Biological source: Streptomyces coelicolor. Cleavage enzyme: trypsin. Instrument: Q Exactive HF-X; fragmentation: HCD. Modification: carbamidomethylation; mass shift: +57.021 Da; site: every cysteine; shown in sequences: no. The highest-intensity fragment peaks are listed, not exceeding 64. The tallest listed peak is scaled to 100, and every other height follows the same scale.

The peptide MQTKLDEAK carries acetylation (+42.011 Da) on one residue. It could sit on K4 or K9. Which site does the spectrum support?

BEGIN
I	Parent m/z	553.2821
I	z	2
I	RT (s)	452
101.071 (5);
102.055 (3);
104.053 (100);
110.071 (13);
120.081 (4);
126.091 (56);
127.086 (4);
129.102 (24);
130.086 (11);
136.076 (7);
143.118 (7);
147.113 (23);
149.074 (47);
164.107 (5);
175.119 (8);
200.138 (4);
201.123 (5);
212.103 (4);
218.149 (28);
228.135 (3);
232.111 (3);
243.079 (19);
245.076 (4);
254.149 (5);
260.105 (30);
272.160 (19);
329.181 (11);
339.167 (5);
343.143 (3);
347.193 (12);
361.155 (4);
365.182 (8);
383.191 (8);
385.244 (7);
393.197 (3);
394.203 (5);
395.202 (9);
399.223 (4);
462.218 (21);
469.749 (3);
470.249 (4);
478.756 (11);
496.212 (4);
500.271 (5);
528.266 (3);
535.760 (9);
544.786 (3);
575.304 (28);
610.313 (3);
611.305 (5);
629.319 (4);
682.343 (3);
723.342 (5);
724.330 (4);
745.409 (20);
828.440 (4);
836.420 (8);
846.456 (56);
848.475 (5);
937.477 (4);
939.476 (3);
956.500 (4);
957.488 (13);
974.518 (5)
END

The modification is located at K4, i.e. MQTK[Acetyl]LDEAK. The modification must be on K4, not on K9, to fit y1 at 147.113, y2 at 218.149 and y5 at 575.304.

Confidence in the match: 99%
Ions assigned: 147.11 y1 +K | 218.15 y2 +A | 347.19 y3 +E | 462.22 y4 +D | 575.30 y5 +L | 745.41 y6 +K[Acetyl] | 846.46 y7 +T | 974.52 y8 +Q | 260.11 b2 +MQ | 361.16 b3 +T | 129.10 y1-H2O | 130.09 y1-NH3 | 200.14 y2-H2O | 201.12 y2-NH3 | 329.18 y3-H2O | 828.44 y7-H2O | 956.50 y8-H2O | 957.49 y8-NH3 | 478.76 y8-H2O(2+) | 243.08 b2-NH3 | 343.14 b3-H2O | 232.11 a2 | 245.08 internal DE | 254.15 internal TK[Acetyl]-H2O | 272.16 internal TK[Acetyl] | 385.24 internal TK[Acetyl]L | 399.22 internal K[Acetyl]LD | 500.27 internal TK[Acetyl]LD | 528.27 internal K[Acetyl]LDE | 101.07 Q immonium | 102.06 E immonium | 104.05 M immonium | 126.09 K(ac)-NH3 immonium | 143.12 K(ac) immonium